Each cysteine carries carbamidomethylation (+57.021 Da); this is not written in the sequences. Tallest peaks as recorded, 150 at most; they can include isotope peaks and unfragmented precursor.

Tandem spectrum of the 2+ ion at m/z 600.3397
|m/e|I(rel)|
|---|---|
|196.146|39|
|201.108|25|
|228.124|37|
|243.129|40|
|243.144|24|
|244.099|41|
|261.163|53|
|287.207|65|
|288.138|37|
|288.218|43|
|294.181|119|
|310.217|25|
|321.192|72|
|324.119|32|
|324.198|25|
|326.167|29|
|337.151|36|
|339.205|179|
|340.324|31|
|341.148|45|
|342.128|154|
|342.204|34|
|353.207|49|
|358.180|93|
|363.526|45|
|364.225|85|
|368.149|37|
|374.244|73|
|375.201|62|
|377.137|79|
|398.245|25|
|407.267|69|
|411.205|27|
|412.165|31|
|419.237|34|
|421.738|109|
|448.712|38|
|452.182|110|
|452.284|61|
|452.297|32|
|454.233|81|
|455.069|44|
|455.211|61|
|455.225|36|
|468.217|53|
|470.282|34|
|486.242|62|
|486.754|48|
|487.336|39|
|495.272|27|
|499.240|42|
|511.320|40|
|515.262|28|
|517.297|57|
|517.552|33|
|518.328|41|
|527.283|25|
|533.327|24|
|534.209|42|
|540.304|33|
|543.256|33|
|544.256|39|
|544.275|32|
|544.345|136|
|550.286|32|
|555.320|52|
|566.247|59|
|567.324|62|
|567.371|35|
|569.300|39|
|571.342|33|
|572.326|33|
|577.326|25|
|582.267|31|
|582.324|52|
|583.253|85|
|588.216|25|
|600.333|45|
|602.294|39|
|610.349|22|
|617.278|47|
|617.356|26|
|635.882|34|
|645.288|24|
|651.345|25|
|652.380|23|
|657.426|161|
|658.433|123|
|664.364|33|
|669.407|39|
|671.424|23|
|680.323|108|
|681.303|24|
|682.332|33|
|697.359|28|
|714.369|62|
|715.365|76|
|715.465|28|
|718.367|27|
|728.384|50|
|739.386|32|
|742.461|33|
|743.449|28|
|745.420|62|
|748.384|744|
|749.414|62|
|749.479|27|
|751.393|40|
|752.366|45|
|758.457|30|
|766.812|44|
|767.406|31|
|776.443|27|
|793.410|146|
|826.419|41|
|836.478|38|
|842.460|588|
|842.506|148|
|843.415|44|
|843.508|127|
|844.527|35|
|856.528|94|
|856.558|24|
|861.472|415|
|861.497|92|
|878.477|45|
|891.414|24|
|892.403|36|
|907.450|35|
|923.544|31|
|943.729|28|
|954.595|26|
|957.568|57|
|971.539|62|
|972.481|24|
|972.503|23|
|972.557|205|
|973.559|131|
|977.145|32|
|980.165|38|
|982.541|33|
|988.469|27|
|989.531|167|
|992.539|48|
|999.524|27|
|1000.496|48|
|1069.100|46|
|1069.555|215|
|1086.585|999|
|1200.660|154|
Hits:
- IPQLPEDLFK 99%
Modified residues: none
Chemical formula: C57H90N12O16
Matched intensity: 34%
Bond coverage: 6 of 9
Protein's organism: Homo sapiens
Residues the ladder does not order: P5-D7, F9-K10
Peak labels: 294.181 [y2] | 321.192 [b3-H2O] | 324.119 [internal PED-H2O] | 339.205 [b3] | 342.128 [internal PED] | 407.267 [y3] | 452.284 [b4] | 455.211 [internal LPED] | 486.754 [y8-NH3++] | 495.272 [y8++] | 680.323 [internal PQLPED] | 748.384 [y6] | 793.410 [b7] | 861.472 [y7] | 972.503 [y8-NH3] | 989.531 [y8] | 1069.555 [y9-NH3] | 1086.585 [y9]

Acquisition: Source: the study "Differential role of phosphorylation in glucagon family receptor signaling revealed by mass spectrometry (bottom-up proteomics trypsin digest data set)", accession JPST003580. In terms of species, the sample is from Homo sapiens. The sample: strain: FreeStyle 293-F; material: cells; treatment: vehicle (DMSO); time: 10 min. Protein cleavage by trypsin.